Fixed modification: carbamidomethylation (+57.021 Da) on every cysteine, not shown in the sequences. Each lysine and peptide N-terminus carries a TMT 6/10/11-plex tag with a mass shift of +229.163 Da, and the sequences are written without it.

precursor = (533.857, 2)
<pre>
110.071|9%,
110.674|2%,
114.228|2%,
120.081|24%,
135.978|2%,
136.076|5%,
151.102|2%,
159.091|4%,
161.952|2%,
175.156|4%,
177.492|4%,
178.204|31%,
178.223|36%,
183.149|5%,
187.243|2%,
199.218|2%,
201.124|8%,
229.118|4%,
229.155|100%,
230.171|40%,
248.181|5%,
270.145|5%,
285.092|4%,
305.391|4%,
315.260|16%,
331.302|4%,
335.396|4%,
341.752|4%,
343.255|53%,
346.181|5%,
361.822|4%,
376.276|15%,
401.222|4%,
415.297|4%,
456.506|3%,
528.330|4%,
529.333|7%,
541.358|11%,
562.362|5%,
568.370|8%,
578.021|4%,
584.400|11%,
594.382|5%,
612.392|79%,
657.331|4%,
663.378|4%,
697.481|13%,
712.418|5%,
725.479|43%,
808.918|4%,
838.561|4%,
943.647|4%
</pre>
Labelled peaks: [(229.155, "y2 +PL"), (343.255, "b1 +L"), (541.358, "b3 +PT"), (612.392, "b4 +A"), (725.479, "b5 +I"), (838.561, "b6 +I"), (594.382, "b4-H2O"), (315.260, "a1"), (584.400, "a4"), (697.481, "a5"), (270.145, "PTA internal"), (230.171, "whole tag")]
Proposed peptides: {"LPTAIIPL": "very likely"}
Monoisotopic mass: 1065.7001 Da | Organism: Mus musculus

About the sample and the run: Taxonomy: Mus musculus. The sample: run type: fraction series; material: soleus muscle. The protein sample was treated with trypsin for digestion. Peptides were fragmented with HCD and the spectra were recorded on LTQ Orbitrap Elite.